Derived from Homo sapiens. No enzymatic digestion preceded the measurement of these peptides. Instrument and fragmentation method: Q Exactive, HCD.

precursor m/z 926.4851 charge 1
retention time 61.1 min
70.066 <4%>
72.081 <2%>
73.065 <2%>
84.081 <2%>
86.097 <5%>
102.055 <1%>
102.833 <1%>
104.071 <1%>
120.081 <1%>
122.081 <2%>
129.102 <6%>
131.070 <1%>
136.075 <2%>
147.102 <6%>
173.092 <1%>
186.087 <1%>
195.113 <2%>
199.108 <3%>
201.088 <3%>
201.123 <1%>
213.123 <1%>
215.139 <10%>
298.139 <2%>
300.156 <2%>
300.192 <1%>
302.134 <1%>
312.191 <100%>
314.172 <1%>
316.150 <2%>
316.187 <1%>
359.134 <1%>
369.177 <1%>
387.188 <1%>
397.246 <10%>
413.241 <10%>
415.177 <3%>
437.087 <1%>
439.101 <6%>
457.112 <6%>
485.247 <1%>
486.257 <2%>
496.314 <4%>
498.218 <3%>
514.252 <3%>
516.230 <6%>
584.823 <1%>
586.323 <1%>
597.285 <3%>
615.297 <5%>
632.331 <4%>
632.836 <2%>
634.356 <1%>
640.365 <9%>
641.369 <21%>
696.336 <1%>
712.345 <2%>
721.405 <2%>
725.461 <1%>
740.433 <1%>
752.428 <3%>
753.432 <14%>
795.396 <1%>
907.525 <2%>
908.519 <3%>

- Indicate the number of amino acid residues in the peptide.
  9 residues long.

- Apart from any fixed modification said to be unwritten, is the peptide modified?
  Nope.

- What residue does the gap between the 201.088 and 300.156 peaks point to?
  They sit 99.068 apart, and that matches valine (V) (residue mass 99.068).

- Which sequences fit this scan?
  AEVDVTPPV, secure, 99%

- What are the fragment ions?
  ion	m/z
y(3)	312.19
y(2)	215.14
y(4)	413.24
b(6)	615.30
imm P	70.07
b(4)	415.18
b(2)	201.09
b(6)-H2O	597.29
int TP	199.11
b(5)	514.25
imm V	72.08
a(5)	486.26
b(3)	300.16
b(7)	712.35
int DVT-H2O	298.14
int DVT	316.15
int PP	195.11
int VT	201.12
imm E	102.06
a(2)	173.09
int VDV	314.17
a(4)	387.19

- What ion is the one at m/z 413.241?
  The annotation at m/z 413.241 is y(4), which stands for the last 4 residues (TPPV), charge 1+.

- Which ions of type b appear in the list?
  b2, b3, b4, b5, b6 and b7.

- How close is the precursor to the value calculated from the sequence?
  The error is +2.3 ppm, given a calculated m/z of 926.4829.

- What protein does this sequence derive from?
  Rho guanine nucleotide exchange factor 17 (ARHGEF17, Q96PE2), residues 1895 to 1903.